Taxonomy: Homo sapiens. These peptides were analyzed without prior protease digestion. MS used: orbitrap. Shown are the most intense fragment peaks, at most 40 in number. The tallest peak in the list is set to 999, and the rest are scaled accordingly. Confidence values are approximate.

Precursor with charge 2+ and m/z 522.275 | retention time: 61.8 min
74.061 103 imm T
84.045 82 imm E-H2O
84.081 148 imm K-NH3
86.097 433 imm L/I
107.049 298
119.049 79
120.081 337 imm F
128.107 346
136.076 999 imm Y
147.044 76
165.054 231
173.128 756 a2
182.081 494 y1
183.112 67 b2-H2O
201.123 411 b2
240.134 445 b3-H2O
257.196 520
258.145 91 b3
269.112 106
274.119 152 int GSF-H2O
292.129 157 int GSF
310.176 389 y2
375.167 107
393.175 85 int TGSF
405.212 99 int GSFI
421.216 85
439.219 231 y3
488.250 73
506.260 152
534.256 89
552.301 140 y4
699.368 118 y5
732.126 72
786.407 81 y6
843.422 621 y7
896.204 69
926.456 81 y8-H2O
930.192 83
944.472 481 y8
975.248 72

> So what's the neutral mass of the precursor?
Subtract 1.00728 from the m/z and multiply the result by 2: 1042.535 Da.

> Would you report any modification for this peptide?
No modification to report.

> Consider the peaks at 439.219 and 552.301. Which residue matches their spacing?
The step is 113.082; leucine or isoleucine (L/I) has residue mass 113.084 and matches it.

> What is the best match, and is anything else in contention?
1. VTGSFIEKY - confident, 99%